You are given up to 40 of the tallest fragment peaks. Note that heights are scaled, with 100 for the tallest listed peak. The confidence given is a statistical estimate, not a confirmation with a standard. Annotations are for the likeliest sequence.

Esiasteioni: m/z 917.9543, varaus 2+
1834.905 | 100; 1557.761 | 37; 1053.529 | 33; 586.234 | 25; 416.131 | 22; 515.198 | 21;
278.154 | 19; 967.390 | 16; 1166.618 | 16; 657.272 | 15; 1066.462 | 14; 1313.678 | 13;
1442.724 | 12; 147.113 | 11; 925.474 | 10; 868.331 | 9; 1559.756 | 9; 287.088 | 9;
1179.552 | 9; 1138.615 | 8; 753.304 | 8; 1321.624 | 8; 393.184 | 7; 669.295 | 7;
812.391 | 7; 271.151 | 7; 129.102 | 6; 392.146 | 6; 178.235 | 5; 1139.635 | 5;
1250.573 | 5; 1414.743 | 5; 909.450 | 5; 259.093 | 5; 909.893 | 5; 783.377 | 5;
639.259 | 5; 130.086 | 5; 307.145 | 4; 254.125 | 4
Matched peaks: 129.102 y1-H2O; 130.086 y1-NH3; 147.113 y1; 254.125 b2-NH3; 271.151 b2; 278.154 y2; 392.146 FED internal; 393.184 y3; 669.295 y5; 812.391 b7; 909.450 parent-NH3++; 925.474 b8; 1053.529 b9; 1138.615 a10; 1166.618 b10; 1313.678 b11; 1414.743 a12; 1442.724 b12; 1557.761 b13; 1834.905 parent
Sequences that fit:
#1 NRPVEESLQLFEDMK	99%
Modifications: none | Calculated monoisotopic mass: 1833.8931 Da | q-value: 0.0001 | Precursor neutral mass: 1833.894 Da

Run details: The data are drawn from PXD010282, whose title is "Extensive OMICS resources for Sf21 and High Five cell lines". Organisms in this study: Spodoptera frugiperda and Trichoplusia ni. Conditions of this sample: strain: High Five; material: cells; extract: tryptic peptides, high pH reversed-phase prefractionated; method: MaxQuant Andromeda peak list, HCD FTMS. Proteolysis was carried out with trypsin. Peaks come from MaxQuant's processed lists, in which most multiply charged fragments are given as 1+.